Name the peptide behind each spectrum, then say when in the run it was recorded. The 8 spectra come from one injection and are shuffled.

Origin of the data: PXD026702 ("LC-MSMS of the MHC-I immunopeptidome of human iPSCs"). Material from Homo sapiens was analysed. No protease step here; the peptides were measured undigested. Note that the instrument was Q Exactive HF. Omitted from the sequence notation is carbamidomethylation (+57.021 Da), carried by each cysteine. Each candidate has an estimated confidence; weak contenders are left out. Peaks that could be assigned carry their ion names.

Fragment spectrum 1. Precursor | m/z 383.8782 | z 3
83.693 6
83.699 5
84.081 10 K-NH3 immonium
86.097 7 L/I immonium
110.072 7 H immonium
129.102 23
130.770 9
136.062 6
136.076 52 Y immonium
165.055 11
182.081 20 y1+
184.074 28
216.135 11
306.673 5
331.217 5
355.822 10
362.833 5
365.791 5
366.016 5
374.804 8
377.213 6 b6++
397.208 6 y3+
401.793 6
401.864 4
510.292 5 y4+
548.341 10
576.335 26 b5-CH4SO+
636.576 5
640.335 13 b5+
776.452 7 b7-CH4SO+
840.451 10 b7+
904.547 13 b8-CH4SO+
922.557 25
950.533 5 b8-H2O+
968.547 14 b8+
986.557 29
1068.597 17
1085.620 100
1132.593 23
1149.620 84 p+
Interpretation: RKM[+15.9949]AHISKY 0.98
Retention time: 15.9 min

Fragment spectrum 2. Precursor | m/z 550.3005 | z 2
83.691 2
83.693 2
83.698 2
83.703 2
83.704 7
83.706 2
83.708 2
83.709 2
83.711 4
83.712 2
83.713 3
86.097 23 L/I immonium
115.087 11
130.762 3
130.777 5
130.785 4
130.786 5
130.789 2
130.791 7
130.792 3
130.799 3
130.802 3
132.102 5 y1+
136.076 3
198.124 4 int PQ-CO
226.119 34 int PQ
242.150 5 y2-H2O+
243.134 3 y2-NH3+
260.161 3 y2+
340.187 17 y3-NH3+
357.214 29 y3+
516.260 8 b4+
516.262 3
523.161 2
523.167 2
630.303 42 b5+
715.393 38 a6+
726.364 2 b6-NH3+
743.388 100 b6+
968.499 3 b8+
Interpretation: RLMDNLPQL 0.99
Retention time: 71.5 min

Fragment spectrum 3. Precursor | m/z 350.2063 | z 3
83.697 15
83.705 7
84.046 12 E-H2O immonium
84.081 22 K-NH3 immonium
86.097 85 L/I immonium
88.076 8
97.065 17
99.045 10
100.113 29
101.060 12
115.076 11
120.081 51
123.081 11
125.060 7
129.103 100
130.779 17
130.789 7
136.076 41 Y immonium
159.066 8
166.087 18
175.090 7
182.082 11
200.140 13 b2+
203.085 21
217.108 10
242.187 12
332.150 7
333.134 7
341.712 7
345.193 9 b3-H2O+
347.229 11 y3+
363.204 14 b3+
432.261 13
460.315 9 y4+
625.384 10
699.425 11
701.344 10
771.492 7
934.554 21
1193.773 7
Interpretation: AKYPEIKSL 0.99
Retention time: 50.7 min

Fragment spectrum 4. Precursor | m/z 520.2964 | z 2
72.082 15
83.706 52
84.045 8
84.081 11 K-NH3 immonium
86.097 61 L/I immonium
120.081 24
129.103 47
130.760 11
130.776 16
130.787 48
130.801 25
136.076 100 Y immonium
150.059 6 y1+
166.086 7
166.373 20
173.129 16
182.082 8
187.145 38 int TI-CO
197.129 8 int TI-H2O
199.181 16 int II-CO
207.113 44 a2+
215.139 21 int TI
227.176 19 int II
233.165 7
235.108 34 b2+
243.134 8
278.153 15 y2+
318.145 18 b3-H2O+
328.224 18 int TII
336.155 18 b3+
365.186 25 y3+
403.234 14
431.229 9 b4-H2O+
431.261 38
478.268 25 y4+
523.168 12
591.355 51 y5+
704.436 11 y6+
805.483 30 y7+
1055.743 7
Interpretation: YATIILSKM 0.99
Retention time: 69.2 min

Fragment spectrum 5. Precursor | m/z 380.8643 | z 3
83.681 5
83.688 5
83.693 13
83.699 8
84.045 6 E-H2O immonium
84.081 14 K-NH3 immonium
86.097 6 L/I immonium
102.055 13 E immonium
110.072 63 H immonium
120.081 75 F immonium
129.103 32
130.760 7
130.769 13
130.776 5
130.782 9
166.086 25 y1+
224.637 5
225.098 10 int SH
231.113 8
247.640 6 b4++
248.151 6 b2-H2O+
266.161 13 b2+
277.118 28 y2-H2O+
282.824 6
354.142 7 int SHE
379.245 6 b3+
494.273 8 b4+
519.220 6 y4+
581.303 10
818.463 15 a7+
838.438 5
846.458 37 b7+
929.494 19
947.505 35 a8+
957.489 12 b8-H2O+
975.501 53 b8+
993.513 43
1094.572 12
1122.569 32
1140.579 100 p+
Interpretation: HKIDKSHEF 0.99
Retention time: 20.9 min

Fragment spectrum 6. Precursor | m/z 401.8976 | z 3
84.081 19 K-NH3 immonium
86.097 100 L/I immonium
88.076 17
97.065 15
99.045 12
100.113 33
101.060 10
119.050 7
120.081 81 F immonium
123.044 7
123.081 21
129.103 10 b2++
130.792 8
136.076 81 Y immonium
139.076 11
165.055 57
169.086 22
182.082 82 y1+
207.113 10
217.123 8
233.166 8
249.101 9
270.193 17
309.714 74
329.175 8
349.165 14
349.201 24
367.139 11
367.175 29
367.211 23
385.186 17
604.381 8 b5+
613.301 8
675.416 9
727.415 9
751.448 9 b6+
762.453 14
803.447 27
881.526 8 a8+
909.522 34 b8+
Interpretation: KKSFLFSALY 0.99
Retention time: 79.0 min

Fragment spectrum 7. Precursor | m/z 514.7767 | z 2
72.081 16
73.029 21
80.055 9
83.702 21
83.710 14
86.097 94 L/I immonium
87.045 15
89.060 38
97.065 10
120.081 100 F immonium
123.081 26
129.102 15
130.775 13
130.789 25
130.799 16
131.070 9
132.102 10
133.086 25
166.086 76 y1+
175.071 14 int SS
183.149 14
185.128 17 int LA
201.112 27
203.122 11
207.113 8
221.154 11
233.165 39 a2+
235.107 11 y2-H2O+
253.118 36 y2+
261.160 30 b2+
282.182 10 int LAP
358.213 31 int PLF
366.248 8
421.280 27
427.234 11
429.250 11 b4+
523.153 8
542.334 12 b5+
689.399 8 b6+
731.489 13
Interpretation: FLAPLFSSF 0.99
Retention time: 103.7 min

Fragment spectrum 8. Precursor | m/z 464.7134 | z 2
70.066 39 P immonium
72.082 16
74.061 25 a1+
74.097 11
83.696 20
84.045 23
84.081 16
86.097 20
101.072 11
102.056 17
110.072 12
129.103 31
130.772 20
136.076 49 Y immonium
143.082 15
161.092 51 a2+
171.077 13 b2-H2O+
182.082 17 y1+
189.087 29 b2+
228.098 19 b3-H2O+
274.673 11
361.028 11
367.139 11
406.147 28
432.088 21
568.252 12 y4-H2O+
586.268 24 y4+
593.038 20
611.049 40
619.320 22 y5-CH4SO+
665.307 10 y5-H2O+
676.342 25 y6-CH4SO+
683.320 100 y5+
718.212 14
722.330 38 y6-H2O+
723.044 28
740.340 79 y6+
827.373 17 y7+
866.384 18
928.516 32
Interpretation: TSGPTM[+15.9949]RY 0.99
Retention time: 24.1 min